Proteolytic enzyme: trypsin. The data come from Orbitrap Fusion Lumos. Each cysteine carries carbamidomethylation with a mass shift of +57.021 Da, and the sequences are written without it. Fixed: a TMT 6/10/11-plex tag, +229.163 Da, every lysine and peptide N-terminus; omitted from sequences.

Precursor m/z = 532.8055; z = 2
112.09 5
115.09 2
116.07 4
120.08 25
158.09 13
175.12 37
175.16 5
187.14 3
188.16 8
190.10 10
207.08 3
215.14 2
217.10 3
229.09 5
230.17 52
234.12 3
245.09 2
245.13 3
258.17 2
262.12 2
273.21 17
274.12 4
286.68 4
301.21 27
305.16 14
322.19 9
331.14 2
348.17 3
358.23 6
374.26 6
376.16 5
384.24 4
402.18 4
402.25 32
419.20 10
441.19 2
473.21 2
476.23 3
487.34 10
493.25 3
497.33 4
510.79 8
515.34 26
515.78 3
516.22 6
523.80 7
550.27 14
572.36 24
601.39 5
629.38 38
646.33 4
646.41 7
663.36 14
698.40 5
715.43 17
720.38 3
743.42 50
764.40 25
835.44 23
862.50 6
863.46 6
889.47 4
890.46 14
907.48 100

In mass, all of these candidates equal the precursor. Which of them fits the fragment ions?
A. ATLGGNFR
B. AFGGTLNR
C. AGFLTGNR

A

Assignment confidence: 99%
Matched peaks: imm(R-NH3) = 112.09; imm(F) = 120.08; y1-NH3 = 158.09; y1 = 175.12; internal-TL-CO = 187.14; internal-TL = 215.14; internal-GGN = 229.09; tag ion = 230.17; internal-NF-CO = 234.12; internal-NF = 262.12; a1 = 273.21; b1 = 301.21; y2-NH3 = 305.16; y2 = 322.19; a2 = 374.26; internal-GGNF = 376.16; b2-H2O = 384.24; b2 = 402.25; y3-NH3 = 419.20; y4-NH3 = 476.23; a3 = 487.34; y4 = 493.25; b3-H2O = 497.33; b3 = 515.34; p-H2O^2 = 523.80; y5 = 550.27; b4 = 572.36; a5 = 601.39; b5 = 629.38; y6-NH3 = 646.33; y6 = 663.36; a6 = 715.43; b6 = 743.42; y7 = 764.40